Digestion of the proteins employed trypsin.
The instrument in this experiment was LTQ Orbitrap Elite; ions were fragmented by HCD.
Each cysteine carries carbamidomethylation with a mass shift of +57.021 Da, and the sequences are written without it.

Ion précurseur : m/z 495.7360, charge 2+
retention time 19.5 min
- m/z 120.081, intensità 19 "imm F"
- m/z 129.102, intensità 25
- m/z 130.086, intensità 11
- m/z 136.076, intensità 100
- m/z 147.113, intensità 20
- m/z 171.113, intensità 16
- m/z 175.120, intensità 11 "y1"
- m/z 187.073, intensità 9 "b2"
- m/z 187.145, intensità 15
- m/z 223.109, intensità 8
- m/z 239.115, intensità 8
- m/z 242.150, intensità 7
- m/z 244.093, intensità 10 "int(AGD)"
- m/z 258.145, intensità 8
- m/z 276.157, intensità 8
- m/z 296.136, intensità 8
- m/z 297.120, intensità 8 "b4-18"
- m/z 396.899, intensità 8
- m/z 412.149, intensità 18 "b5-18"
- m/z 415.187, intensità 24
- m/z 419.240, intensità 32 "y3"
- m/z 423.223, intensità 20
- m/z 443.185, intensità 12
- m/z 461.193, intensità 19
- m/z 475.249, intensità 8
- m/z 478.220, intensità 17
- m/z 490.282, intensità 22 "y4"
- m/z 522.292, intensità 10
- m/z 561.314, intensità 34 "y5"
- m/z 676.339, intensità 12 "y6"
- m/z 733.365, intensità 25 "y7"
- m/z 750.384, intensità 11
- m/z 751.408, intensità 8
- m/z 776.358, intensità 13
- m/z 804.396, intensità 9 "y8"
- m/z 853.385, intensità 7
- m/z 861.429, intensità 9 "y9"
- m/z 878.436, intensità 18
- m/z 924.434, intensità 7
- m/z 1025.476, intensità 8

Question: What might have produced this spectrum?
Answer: EGAGDAAPFR
How sure: 99%

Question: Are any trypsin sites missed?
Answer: The peptide contains none.

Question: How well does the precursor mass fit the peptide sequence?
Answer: The calculated m/z is 495.7356, so the error is +0.8 ppm.